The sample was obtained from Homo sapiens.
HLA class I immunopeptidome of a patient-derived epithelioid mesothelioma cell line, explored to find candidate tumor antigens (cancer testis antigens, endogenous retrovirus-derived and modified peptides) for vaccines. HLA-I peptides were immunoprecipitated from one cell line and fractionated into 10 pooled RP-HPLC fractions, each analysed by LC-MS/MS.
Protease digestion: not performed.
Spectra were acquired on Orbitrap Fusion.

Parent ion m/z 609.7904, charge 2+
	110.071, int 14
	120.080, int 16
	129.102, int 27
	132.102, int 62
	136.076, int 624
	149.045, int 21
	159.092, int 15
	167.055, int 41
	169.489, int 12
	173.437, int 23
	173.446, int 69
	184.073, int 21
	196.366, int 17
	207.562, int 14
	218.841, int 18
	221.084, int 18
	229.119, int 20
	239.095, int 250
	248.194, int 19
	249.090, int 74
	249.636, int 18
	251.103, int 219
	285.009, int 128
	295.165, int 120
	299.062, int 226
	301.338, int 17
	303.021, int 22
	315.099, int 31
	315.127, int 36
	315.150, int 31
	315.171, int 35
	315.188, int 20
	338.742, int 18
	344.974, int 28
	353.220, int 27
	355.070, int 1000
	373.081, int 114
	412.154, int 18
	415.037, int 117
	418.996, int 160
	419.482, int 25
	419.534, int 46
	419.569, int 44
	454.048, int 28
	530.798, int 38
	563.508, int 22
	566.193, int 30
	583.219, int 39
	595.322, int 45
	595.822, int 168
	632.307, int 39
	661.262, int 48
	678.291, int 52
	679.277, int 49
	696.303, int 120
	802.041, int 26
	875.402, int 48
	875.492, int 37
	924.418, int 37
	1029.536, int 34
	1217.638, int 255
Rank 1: M[Oxidation]TYGNLLDYL (confidence 99%)
Molecular formula: C55H83N11O18S | Precursor error: +2.0 ppm | Share of listed intensity explained: 25% | Bond coverage: 6 of 9 | Source protein: Tyrosine-protein kinase ABL1 (ABL1, P00519) | Protein positions: 318-327 | Residues the ladder does not order: M1-T2, G4-N5, L7-D8
Annotated peaks: 132.102: y1 +L; 295.165: y2 +Y; 249.090: b2 +M[Oxidation]T; 412.154: b3 +Y; 583.219: b5 +GN; 696.303: b6 +L; 924.418: b8 +LD; 566.193: b5-NH3; 632.307: b6-CH4SO; 678.291: b6-H2O; 679.277: b6-NH3; 136.076: imm Y